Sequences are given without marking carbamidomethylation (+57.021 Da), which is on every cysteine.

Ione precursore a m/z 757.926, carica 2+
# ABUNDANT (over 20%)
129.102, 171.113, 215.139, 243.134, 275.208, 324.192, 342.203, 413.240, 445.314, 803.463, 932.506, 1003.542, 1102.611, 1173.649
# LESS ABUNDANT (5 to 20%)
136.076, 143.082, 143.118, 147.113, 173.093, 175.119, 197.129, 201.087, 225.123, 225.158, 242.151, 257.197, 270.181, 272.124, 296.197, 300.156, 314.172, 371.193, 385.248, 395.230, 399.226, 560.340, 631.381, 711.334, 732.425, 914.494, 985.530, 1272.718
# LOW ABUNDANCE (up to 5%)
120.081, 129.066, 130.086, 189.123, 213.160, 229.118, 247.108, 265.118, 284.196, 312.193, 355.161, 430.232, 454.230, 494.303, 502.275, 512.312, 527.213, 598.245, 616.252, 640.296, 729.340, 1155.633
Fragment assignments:
m/z 129.102: y1-H2O
m/z 130.086: y1-NH3
m/z 143.118: internal VA-CO
m/z 147.113: y1
m/z 171.113: internal VA
m/z 173.093: internal AT
m/z 201.087: internal AE
m/z 213.160: internal IV
m/z 215.139: a2
m/z 225.123: b2-H2O
m/z 242.151: internal AVA
m/z 243.134: b2
m/z 257.197: y2-H2O
m/z 270.181: internal VAV
m/z 272.124: internal AEA
m/z 275.208: y2
m/z 284.196: internal IVA
m/z 300.156: internal VAE
m/z 324.192: b3-H2O
m/z 342.203: b3
m/z 371.193: internal AVAE
m/z 385.248: a4
m/z 395.230: b4-H2O
m/z 413.240: b4
m/z 445.314: y4
m/z 502.275: y10++
m/z 512.312: b5
m/z 560.340: y5
m/z 631.381: y6
m/z 732.425: y7
m/z 803.463: y8
m/z 914.494: y9-H2O
m/z 932.506: y9
m/z 985.530: y10-H2O
m/z 1003.542: y10
m/z 1102.611: y11
m/z 1155.633: y12-H2O
m/z 1173.649: y12
m/z 1272.718: y13
Putative peptide: EIVAVAEATADGIKK
How sure: very high
Alternative assignments: none in contention
Modifications: none
Matched intensity: 86%
Neutral mass: 1513.837 Da
Stretches of unproven order: E1-I2, G12-I13

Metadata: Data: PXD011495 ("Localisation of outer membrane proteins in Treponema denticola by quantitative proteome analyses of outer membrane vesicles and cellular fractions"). Organism: Treponema denticola ATCC 35405. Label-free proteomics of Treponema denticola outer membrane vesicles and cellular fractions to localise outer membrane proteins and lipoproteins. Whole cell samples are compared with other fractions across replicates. The sample: strain: ATCC 35405. Protease for the digest: trypsin. Instrument = Q Exactive; fragmentation = HCD.